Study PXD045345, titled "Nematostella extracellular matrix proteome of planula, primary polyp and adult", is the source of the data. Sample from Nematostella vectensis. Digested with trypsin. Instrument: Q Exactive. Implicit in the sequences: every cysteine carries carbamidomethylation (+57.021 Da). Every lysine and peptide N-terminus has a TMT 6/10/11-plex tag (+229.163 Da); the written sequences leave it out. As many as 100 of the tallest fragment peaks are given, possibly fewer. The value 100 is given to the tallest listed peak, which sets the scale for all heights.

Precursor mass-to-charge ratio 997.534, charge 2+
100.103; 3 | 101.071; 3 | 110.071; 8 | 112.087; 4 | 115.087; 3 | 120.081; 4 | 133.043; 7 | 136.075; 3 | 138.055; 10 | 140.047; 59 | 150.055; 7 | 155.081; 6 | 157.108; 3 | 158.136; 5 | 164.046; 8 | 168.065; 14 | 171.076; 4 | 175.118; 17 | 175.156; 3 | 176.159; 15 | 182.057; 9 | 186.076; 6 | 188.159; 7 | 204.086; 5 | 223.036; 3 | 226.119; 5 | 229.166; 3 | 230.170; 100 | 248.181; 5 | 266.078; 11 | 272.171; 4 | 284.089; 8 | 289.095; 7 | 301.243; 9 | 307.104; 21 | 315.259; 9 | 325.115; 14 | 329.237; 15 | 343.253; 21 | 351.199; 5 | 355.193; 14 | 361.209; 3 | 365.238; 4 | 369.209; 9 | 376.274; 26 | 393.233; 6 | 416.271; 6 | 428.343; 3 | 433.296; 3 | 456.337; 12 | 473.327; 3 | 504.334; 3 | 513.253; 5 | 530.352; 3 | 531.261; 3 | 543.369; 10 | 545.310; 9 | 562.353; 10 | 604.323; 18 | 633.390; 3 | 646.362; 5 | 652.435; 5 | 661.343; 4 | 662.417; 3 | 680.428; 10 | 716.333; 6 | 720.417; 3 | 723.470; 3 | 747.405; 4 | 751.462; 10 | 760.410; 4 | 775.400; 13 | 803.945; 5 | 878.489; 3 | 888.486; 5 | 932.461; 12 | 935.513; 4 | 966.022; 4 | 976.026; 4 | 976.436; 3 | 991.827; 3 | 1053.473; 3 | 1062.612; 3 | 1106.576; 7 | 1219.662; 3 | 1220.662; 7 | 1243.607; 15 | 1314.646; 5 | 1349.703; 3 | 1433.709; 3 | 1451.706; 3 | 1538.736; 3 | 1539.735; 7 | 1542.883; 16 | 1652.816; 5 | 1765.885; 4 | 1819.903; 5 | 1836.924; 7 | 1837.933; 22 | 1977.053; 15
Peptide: VSETEIGNGGTSAWK (90%)
Mods: only the fixed ones; Share of listed intensity explained: 27%; Bond coverage: 12 of 14; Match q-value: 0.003; Protein match: Protein transport protein SEC23 (NEMVEDRAFT_v1g187740, A7SB00); Cleavage: one end was not made by the enzyme; Order not fixed by the main ion series: G7-N8, G10-T11
Fragment assignments: 230.170 [intact tag], 301.243 [a1], 329.237 [b1], 376.274 [y1], 416.271 [b2], 545.310 [b3], 562.353 [y2], 633.390 [y3], 646.362 [b4], 720.417 [y4], 747.405 [a5], 775.400 [b5], 878.489 [y6], 888.486 [b6], 935.513 [y7], 1106.576 [y9], 1219.662 [y10]